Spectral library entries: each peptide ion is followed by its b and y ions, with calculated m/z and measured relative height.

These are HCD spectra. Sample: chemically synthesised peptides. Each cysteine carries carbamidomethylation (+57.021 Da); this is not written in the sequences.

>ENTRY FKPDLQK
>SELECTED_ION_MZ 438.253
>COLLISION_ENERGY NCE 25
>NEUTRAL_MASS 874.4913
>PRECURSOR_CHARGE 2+
147.113: 2 [y1]
275.171: 2 [y2]
276.171: 19 [b2]
300.671: 2 [y5++]
301.171: 1 [b5++]
364.719: 4 [y6++]
373.223: 1 [b3]
388.255: 5 [y3]
488.250: 1 [b4]
503.282: 1 [y4]
600.335: 100 [y5]
601.334: 17 [b5]
728.430: 1 [y6]
729.393: 1 [b6]
//

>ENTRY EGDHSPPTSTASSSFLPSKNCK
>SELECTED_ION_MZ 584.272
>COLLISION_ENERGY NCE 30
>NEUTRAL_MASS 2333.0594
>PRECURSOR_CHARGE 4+
147.113: 6 [y1]
307.143: 3 [y2]
312.125: 4 [b6++]
360.651: 8 [b7++]
367.187: 31 [y6++]
411.175: 6 [b8++]
421.186: 7 [y3]
423.729: 5 [y7++]
439.157: 2 [b4]
454.691: 2 [b9++]
476.238: 2 [y13+++]
505.215: 1 [b10++]
526.189: 13 [b5]
540.779: 10 [y9++]
549.281: 5 [y4]
623.242: 9 [b6]
627.811: 55 [y11++]
636.313: 8 [y5]
663.330: 31 [y12++]
713.853: 16 [y13++]
733.366: 100 [y6]
757.369: 17 [y14++]
807.893: 5 [y15++]
821.342: 7 [b8]
846.450: 12 [y7]
856.420: 2 [y16++]
908.374: 4 [b9]
993.519: 3 [y8]
1080.551: 3 [y9]
1167.583: 2 [y10]
1254.615: 1 [y11]
//

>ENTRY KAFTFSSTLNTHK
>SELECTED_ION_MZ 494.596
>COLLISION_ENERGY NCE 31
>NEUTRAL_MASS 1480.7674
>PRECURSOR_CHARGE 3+
147.113: 49 [y1]
200.139: 12 [b2]
284.172: 44 [y2]
298.166: 5 [b5++]
306.677: 25 [y5++]
341.682: 4 [b6++]
347.208: 8 [b3]
357.201: 22 [y6++]
385.219: 27 [y3]
400.717: 24 [y7++]
444.233: 21 [y8++]
448.255: 51 [b4]
499.262: 100 [y4]
517.767: 18 [y9++]
568.291: 16 [y10++]
595.324: 57 [b5]
612.346: 91 [y5]
641.825: 13 [y11++]
668.338: 11 [b12++]
677.344: 21 [y12++]
682.356: 28 [b6]
713.394: 59 [y6]
769.388: 19 [b7]
800.426: 57 [y7]
870.436: 22 [b8]
887.458: 38 [y8]
1034.526: 13 [y9]
//

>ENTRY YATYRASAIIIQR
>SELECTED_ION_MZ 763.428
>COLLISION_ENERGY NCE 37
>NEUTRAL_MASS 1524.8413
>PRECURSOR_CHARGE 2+
175.119: 100 [y1]
235.108: 42 [b2]
303.178: 15 [y2]
336.155: 25 [b3]
416.262: 19 [y3]
442.717: 3 [b8++]
514.322: 3 [y9++]
529.346: 17 [y4]
555.801: 2 [b10++]
595.854: 9 [y10++]
642.430: 21 [y5]
646.378: 3 [y11++]
655.320: 13 [b5]
681.896: 7 [y12++]
713.467: 17 [y6]
726.357: 3 [b6]
800.499: 49 [y7]
813.389: 3 [b7]
871.536: 89 [y8]
884.426: 45 [b8]
997.510: 75 [b9]
1110.594: 63 [b10]
1223.678: 21 [b11]
1351.737: 21 [b12]
//

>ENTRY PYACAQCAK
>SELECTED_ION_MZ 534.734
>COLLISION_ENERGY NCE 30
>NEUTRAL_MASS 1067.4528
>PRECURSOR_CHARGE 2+
147.113: 21 [y1]
261.123: 58 [b2]
332.160: 17 [b3]
378.181: 6 [y3]
577.276: 22 [y5]
737.307: 26 [y6]
808.344: 100 [y7]
971.407: 64 [y8]
//

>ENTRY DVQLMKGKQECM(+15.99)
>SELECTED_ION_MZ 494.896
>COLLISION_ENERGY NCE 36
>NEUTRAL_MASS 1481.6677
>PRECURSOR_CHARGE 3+
166.053: 100 [y1]
215.103: 71 [b2]
326.084: 59 [y2]
343.161: 25 [b3]
448.702: 46 [y7++]
455.126: 5 [y3]
456.245: 6 [b4]
514.222: 43 [y8++]
570.764: 47 [y9++]
579.303: 4 [b10++]
583.185: 7 [y4]
634.793: 43 [y10++]
711.280: 6 [y5]
768.302: 50 [y6]
896.396: 28 [y7]
1027.437: 20 [y8]
1140.521: 2 [y9]
//